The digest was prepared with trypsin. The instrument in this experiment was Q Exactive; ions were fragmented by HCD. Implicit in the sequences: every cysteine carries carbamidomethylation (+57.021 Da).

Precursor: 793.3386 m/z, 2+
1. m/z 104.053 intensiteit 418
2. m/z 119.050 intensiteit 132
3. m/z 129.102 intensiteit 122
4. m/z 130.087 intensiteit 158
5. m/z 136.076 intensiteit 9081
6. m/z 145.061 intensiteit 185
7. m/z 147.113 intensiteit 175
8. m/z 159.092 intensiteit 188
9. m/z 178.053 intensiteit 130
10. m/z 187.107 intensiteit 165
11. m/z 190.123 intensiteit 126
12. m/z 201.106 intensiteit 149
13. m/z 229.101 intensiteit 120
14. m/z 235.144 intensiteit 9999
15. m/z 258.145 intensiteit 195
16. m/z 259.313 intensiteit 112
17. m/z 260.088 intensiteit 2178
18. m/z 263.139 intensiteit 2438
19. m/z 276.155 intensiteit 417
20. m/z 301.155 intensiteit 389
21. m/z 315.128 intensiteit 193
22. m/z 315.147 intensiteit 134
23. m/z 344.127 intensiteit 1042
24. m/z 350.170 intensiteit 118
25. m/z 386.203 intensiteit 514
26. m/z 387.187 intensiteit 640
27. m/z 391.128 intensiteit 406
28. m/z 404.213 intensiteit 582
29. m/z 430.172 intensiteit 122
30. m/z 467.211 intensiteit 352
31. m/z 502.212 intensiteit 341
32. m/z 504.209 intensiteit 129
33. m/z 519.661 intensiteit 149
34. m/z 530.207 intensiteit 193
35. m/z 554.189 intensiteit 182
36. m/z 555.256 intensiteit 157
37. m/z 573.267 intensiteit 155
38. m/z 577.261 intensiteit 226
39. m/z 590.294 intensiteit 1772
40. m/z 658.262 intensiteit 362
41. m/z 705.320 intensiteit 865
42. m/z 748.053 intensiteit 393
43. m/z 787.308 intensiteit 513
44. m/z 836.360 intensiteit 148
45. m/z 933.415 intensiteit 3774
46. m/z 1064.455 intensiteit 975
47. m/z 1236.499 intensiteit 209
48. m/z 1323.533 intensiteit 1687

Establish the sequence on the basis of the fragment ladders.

The precursor ion (m/z 793.3386, charge 2+) has a neutral mass of 1584.663 Da.

y series read C-terminus first; origin at water plus a proton (19.018):
y1 147.113: +128.095 = K
y2 276.155: +129.042 = E
y3 404.213: +128.058 = Q
y4 590.294: +186.081 = W
y5 705.320: +115.026 = D
y6 836.360: +131.040 = M
y7 933.415: +97.055 = P
y8 1064.455: +131.040 = M
y10 1236.499: +172.044 = a gap consistent with D + G
y11 1323.533: +87.034 = S
From the final y ion to the whole peptide (MH+): 262.14 = a gap consistent with V + Y

The b ladder begins at 1.007 (a proton) and is read from the N-terminus:
b2 263.139: +262.132 = a gap consistent with V + Y
b3 350.170: +87.031 = S

These singly charged ions give only part of the sequence: [262.132 Da]S[172.044 Da]MPMDWQEK.

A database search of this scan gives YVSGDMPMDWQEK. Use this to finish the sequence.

Gap 262.132 -> YV (262.132)
Gap 172.044 -> GD (172.048)
Calculated mass 1584.659 Da; observed 1584.663 Da.

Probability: 99%
Ions assigned: 147.113 -> y1; 276.155 -> y2; 404.213 -> y3; 590.294 -> y4; 705.320 -> y5; 836.360 -> y6; 933.415 -> y7; 467.211 -> y7^2; 1064.455 -> y8; 1236.499 -> y10; 1323.533 -> y11; 263.139 -> b2; 350.170 -> b3; 129.102 -> y1-H2O; 130.087 -> y1-NH3; 258.145 -> y2-H2O; 386.203 -> y3-H2O; 387.187 -> y3-NH3; 573.267 -> y4-NH3; 504.209 -> b5-H2O; 235.144 -> a2; 145.061 -> int. SG; 187.107 -> int. VS; 201.106 -> int. MP-CO; 229.101 -> int. MP; 260.088 -> int. SGD; 315.147 -> int. WQ; 344.127 -> int. DMP; 391.128 -> int. SGDM; 430.172 -> int. DWQ; 530.207 -> int. PMDW; 658.262 -> int. PMDWQ; 787.308 -> int. PMDWQE; 104.053 -> imm M; 136.076 -> imm Y; 159.092 -> imm W